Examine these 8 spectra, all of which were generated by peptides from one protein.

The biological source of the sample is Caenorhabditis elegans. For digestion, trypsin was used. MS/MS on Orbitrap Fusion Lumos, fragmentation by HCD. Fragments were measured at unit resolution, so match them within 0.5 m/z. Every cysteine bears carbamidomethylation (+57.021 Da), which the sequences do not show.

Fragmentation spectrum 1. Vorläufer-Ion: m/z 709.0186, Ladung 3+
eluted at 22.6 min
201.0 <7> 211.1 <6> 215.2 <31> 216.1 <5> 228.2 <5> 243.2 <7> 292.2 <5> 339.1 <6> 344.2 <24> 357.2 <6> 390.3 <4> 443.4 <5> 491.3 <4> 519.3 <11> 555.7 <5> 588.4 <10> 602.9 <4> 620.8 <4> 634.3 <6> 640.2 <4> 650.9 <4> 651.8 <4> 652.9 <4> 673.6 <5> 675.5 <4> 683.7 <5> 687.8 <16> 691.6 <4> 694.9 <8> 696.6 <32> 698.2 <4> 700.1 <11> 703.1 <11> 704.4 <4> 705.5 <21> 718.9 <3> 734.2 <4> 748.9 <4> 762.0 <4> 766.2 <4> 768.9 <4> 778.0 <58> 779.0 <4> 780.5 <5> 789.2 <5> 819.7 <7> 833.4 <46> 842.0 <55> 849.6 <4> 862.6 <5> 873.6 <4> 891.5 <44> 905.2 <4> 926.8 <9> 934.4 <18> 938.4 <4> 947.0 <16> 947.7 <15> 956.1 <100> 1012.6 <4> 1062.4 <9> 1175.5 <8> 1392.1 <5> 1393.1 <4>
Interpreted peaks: 215.2 is b2+ | 344.2 is b3+ | 390.3 is y3+ | 443.4 is b4+ | 519.3 is y4+ | 588.4 is y10++ | 634.3 is y5+ | 652.9 is y11++ | 687.8 is y12-NH3++ or y12-H2O++ | 696.6 is y12++ | 703.1 is precursor-H2O+++ | 705.5 is y6+ | 778.0 is y13++ | 833.4 is y7+ | 842.0 is y14++ | 891.5 is y15++ | 934.4 is y8+ | 947.0 is y16-H2O++ | 956.1 is y16++ | 1012.6 is y17++ | 1062.4 is y9+ | 1175.5 is y10+
Matches:
- TIEVQYSELQTKADEQSR (prob. 99%)

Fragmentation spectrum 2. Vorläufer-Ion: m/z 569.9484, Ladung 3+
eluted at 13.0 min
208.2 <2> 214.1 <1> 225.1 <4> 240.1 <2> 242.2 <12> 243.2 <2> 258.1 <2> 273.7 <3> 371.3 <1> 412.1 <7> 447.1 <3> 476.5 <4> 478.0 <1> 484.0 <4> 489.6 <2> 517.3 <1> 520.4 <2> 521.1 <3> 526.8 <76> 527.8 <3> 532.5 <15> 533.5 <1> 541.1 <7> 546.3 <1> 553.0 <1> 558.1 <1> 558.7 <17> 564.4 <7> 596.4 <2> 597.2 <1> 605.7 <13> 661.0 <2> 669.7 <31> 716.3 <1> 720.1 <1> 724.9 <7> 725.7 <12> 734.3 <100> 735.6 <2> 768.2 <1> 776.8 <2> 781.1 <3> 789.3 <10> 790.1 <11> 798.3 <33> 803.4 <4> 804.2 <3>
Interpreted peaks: 225.1 is b2-NH3+ | 242.2 is b2+ | 273.7 is y4++ | 412.1 is y6++ | 476.5 is y7++ | 532.5 is y12+++ or y8-NH3++ | 541.1 is y8++ | 605.7 is y9++ | 669.7 is y10++ | 724.9 is y11-H2O++ | 725.7 is y11-NH3++ | 734.3 is y11++ | 789.3 is y12-H2O++ or y12-NH3++ | 798.3 is y12++
Matches:
- IQEKEEEFENTRR (prob. 99%)

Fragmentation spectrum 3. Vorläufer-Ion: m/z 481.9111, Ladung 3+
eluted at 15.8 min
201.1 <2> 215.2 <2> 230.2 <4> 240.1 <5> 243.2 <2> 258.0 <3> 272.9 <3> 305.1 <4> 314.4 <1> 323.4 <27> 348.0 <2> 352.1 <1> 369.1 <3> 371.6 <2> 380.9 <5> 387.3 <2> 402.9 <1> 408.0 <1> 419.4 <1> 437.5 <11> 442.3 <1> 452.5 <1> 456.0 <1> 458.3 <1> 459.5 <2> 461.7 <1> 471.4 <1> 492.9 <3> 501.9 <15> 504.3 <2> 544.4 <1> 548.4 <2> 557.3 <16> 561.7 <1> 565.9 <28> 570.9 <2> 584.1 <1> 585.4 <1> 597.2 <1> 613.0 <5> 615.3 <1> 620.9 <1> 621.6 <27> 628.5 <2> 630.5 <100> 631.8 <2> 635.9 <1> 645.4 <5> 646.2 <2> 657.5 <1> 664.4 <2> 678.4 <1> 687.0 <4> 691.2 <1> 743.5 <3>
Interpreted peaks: 230.2 is y3++ | 323.4 is y5++ | 380.9 is y6++ | 437.5 is y7++ | 501.9 is y8++ | 565.9 is y9++ | 621.6 is y10-H2O++ | 630.5 is y10++ | 645.4 is y5+ | 646.2 is y5+ isotope | 687.0 is y11++
Matches:
- AIEQELDGEQRR (prob. 99%)

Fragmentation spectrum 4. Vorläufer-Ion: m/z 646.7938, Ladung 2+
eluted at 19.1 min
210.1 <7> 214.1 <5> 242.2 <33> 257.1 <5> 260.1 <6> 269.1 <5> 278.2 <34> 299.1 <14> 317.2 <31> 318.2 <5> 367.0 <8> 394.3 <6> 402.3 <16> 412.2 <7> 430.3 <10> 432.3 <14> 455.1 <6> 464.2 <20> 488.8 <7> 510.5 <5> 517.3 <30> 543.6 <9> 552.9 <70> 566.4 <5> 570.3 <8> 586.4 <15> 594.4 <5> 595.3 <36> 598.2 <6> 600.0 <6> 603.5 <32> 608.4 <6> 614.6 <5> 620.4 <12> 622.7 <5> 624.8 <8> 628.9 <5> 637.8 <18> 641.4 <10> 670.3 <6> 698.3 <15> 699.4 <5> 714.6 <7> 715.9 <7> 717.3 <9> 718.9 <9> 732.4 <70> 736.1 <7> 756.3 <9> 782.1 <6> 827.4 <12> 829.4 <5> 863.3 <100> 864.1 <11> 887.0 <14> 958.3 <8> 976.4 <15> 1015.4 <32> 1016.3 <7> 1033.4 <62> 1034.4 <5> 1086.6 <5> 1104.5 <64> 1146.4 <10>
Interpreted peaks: 242.2 is b3-H2O+ | 278.2 is y2+ | 299.1 is b4-H2O+ | 317.2 is b4+ | 402.3 is a5+ | 412.2 is b5-H2O+ | 430.3 is b5+ | 432.3 is y7++ | 464.2 is y4+ | 488.8 is y8++ | 517.3 is y9++ | 552.9 is y10++ | 595.3 is y5+ | 603.5 is y11++ | 637.8 is precursor-H2O++ | 670.3 is a7+ | 698.3 is b7+ | 699.4 is b7+ isotope | 732.4 is y6+ | 829.4 is b8+ | 863.3 is y7+ | 864.1 is y7+ isotope | 958.3 is y8-H2O+ | 976.4 is y8+ | 1015.4 is b10+ | 1016.3 is b10+ isotope | 1033.4 is y9+ | 1034.4 is y9+ isotope | 1086.6 is y10-H2O+ | 1104.5 is y10+ | 1146.4 is b11+
Matches:
- STAGIMHMGEMK (prob. 99%)

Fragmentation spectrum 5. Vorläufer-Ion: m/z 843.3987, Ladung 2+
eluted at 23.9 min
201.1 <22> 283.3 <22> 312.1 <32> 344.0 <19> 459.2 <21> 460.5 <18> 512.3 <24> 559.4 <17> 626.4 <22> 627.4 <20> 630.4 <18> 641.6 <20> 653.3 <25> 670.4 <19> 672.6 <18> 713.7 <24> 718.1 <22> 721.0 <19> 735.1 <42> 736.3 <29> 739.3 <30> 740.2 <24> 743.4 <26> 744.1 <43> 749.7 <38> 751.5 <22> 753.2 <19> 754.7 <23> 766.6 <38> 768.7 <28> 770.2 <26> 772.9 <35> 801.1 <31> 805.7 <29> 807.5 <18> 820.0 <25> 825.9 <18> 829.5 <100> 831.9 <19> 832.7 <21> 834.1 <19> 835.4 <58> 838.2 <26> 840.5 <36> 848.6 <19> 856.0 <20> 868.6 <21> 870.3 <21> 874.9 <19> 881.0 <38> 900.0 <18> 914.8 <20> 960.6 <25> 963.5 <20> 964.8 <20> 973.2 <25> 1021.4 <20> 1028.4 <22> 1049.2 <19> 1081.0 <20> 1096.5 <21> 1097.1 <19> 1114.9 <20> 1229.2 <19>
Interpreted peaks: 201.1 is b2+ | 312.1 is y2+ | 459.2 is b4+ | 512.3 is y4+ | 626.4 is y5+ | 739.3 is y6+ | 743.4 is y12++ | 801.1 is b7-H2O+ | 963.5 is y8-H2O+ | 1096.5 is y9+
Matches:
- SLEEMDNQLNSLHR (prob. 98%)

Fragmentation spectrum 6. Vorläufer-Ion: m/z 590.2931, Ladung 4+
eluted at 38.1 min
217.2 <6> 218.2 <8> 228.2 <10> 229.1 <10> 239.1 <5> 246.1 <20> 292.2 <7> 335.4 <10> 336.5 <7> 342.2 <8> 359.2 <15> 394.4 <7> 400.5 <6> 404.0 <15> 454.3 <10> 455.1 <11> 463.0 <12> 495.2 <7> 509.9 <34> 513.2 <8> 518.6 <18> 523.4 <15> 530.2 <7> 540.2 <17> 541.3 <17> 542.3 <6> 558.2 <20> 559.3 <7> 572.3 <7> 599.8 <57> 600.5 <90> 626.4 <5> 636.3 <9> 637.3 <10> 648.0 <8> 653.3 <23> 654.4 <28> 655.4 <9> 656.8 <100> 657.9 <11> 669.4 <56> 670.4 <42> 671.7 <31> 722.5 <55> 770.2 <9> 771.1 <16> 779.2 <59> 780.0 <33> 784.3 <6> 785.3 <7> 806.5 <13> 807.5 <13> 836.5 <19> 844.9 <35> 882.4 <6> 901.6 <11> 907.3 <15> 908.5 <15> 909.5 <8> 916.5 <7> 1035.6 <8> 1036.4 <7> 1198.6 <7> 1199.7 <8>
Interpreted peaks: 217.2 is b2+ | 218.2 is y3++ | 335.4 is y5++ | 400.5 is y9+++ | 404.0 is y6++ | 454.3 is y7++ | 530.2 is a5+ | 540.2 is b5-H2O+ | 558.2 is b5+ | 559.3 is b5+ isotope | 572.3 is y4+ | 599.8 is y9++ | 653.3 is b6-H2O+ or b11-H2O++ | 654.4 is b6-NH3+ | 655.4 is b6-NH3+ isotope | 656.8 is y10++ | 669.4 is y5+ | 779.2 is y12++ | 784.3 is b7-H2O+ | 785.3 is b7-NH3+ | 806.5 is y6+ | 836.5 is b14-H2O++ | 907.3 is y7+ | 916.5 is b8+ | 1035.6 is y8+ | 1036.4 is y8+ isotope | 1198.6 is y9+
Matches:
- ESLNNLMNMLYQTHPHFIR (prob. 99%)

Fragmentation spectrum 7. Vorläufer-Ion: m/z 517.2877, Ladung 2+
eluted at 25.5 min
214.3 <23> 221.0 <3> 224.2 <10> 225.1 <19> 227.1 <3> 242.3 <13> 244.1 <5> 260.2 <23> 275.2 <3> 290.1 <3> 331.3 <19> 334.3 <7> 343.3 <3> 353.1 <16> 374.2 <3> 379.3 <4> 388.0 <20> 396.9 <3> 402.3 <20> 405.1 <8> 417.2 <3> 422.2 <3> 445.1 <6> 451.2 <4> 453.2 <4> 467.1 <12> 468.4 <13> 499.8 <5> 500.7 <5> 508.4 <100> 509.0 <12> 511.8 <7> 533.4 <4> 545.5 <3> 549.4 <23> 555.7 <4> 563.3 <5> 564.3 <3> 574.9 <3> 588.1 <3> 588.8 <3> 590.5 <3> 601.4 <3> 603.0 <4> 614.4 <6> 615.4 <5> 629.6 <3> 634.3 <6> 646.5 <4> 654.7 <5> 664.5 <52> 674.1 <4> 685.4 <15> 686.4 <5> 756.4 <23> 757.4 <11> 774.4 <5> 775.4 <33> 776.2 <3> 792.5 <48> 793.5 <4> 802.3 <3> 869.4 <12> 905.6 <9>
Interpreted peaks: 214.3 is a2+ | 224.2 is b2-H2O+ | 225.1 is b2-NH3+ | 242.3 is b2+ or y2-H2O+ | 260.2 is y2+ | 275.2 is y5++ | 331.3 is y3+ | 353.1 is b3-NH3+ | 402.3 is y4+ | 508.4 is precursor-H2O++ | 549.4 is y5+ | 614.4 is b5-H2O+ | 646.5 is y6-H2O+ | 664.5 is y6+ | 685.4 is b6-H2O+ | 756.4 is b7-H2O+ | 774.4 is b7+ | 792.5 is y7+ | 793.5 is y7+ isotope | 869.4 is b8-H2O+ | 905.6 is y8+
Matches:
- QLQDFAALK (prob. 99%)

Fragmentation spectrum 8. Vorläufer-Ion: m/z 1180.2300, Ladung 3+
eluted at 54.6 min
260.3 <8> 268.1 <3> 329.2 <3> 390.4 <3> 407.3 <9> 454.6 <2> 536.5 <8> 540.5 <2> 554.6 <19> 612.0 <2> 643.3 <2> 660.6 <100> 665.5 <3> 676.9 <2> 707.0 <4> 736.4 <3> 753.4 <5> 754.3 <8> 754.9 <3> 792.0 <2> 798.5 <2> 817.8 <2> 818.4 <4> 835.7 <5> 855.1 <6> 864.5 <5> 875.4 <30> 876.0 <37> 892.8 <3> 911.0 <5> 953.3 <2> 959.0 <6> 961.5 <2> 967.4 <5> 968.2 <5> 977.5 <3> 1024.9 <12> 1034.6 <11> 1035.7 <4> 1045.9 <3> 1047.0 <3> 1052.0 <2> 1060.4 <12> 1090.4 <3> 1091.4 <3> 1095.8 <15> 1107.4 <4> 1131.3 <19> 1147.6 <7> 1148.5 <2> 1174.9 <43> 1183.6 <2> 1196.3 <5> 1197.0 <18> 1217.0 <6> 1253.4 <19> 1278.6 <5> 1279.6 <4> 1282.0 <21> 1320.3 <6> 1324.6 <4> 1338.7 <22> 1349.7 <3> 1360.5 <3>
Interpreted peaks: 260.3 is y2+ | 268.1 is b2+ | 407.3 is y3+ | 536.5 is y4+ | 554.6 is b9++ | 660.6 is b11++ | 665.5 is y5+ | 736.4 is y6+ | 753.4 is b13++ | 864.5 is y7+ | 875.4 is b15++ | 911.0 is b16++ | 961.5 is b8-NH3+ | 967.4 is b17++ | 977.5 is y8+ | 1024.9 is b18++ | 1034.6 is y9+ | 1035.7 is y9+ isotope | 1060.4 is b19++ | 1095.8 is b20++ | 1131.3 is b21++ | 1147.6 is y10+ | 1148.5 is y10+ isotope | 1253.4 is b23++ | 1282.0 is b24++ | 1349.7 is y12+
Matches:
- [-17.0265]-QRPREEQAEPDGEEDALNAAAMLGIQAEEFLK (prob. 99%)

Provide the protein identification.
Myosin-3 (myo-3, P12844).